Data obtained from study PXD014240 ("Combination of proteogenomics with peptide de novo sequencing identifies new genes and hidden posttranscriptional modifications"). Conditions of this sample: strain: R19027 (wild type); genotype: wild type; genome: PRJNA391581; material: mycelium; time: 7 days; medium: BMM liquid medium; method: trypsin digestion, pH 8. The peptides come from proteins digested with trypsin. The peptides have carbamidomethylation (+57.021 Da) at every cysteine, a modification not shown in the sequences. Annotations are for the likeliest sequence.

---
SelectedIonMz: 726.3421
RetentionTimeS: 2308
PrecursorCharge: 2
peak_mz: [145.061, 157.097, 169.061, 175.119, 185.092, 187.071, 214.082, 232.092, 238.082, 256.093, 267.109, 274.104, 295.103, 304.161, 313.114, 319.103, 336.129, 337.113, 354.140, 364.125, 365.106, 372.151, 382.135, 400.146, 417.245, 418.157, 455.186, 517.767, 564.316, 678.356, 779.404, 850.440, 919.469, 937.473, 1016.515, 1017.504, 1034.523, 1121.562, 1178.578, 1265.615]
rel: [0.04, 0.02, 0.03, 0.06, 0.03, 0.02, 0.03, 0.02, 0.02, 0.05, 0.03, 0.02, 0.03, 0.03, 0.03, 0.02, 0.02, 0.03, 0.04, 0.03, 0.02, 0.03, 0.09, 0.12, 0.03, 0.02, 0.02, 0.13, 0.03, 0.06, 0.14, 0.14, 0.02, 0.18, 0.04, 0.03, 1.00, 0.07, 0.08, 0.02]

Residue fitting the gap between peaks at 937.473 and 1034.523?
The gap is 97.050, which matches proline (P), residue mass 97.053.

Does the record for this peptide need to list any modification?
No, there is none to report.

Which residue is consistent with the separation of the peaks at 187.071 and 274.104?
The difference is 87.033, which corresponds to serine (S), residue mass 87.032.

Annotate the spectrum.
175.119 is y1, 304.161 is y2, 417.245 is y3, 564.316 is y4, 678.356 is y5, 779.404 is y6, 850.440 is y7, 937.473 is y8, 1034.523 is y9, 517.767 is y9++, 1121.562 is y10, 1178.578 is y11, 1265.615 is y12, 187.071 is b2, 274.104 is b3, 418.157 is b5, 919.469 is y8-H2O, 1016.515 is y9-H2O, 1017.504 is y9-NH3, 169.061 is b2-H2O, 256.093 is b3-H2O, 313.114 is b4-H2O, 400.146 is b5-H2O, 145.061 is int. GS, 157.097 is int. SP-CO, 185.092 is int. SP, 214.082 is int. SGS-H2O, 232.092 is int. SGS

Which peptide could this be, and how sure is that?
1. EGSGSPSATNFLER 99%

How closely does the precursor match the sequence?
+0.6 ppm, based on a calculated m/z of 726.3417.

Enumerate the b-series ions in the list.
b2, b3 and b5.

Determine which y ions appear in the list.
y1, y2, y3, y4, y5, y6, y7, y8, y9, y10, y11 and y12.

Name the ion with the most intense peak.
m/z 1034.523 corresponds to y9, i.e. the last 9 residues (PSATNFLER), charge 1+.